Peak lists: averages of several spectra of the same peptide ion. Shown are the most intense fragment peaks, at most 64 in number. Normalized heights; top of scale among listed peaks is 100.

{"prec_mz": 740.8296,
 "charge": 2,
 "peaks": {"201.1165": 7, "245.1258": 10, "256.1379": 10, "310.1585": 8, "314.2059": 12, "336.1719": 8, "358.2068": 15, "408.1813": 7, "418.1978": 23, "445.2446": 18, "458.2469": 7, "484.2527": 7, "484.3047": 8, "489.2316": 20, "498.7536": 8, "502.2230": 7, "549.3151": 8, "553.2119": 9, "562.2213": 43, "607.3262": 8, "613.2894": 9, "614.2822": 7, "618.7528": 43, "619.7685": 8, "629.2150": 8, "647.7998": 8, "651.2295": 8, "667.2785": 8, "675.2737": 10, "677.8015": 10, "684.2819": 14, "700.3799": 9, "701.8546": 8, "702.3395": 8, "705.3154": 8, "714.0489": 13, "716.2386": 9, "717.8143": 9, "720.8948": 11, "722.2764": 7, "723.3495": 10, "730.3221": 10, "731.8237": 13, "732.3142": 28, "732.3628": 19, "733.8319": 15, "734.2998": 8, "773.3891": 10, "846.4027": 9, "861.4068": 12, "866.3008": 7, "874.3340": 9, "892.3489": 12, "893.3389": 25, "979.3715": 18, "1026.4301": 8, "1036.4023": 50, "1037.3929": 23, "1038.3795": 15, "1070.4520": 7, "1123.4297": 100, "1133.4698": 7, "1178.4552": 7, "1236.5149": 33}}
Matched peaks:
  418.1978 y4
  489.2316 y5 +A
  732.3142 y7 +DQ
  892.3489 y8 +C(+57.02)
  979.3715 y9 +S
  1036.4023 y10 +G
  1123.4297 y11 +S
  562.2213 y11++
  1236.5149 y12 +I
  618.7528 y12++
  684.2819 y13++ +M
  245.1258 b2 +LM
  358.2068 b3 +I
  445.2446 b4 +S
  1178.4552 b11
  874.3340 y8-H2O
  553.2119 y11-H2O++
  675.2737 y13-H2O++
  484.2527 b5-H2O
  731.8237 prec-H2O++
  201.1165 int(IS)
  1037.3929 y10 iso1
  1038.3795 y10 iso2
Shortlist:
- LMISGSC(+57.02)DQADAGR (confidence 0.99)
Cleavages seen: 10 of 13
Order not fixed by the main ion series: D8-Q9, A12-R14

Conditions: Sample origin: Zea mays. Precursors were fragmented using CID.